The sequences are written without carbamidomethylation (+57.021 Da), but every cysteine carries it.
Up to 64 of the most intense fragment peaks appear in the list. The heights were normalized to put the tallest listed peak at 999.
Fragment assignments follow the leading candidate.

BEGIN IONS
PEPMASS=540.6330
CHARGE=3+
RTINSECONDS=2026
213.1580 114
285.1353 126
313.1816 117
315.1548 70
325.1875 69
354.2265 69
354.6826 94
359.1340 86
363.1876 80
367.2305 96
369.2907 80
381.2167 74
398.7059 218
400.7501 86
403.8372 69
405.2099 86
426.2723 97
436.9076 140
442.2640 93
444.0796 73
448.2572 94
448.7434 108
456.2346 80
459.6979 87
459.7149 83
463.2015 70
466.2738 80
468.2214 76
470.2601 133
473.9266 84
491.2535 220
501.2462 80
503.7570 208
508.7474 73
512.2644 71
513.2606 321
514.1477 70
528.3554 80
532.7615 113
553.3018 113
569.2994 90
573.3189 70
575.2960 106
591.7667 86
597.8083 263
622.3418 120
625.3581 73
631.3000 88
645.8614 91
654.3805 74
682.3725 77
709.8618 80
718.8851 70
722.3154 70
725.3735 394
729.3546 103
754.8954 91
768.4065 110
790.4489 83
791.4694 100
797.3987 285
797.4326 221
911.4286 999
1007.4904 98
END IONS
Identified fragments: 491.2535 = y5 | 725.3735 = y7 | 363.1876 = y7 2+ | 398.7059 = y8 2+ | 911.4286 = y9 | 569.2994 = y11 2+ | 597.8083 = y12 2+ | 313.1816 = b3 | 426.2723 = b4 | 1007.4904 = y10-NH3 | 503.7570 = y10-H2O 2+ | 709.8618 = y14-NH3 2+ | 466.2738 = b5-NH3
Best hit: LAQLGLLDAPHTSAGR
Estimated confidence: good, 90%
Not ruled out: none close
Modifications: none | Backbone bonds with an ion: 7 of 15 | Protein: Heat-inducible transcription repressor HrcA (hrcA, B8GXP3)

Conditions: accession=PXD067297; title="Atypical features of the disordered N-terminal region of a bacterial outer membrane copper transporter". The sample analysed here came from Caulobacter vibrioides NA1000. Conditions of this sample: strain: NA1000; medium: PYE. The protein sample was treated with trypsin for digestion. Note that the instrument was timsTOF Pro.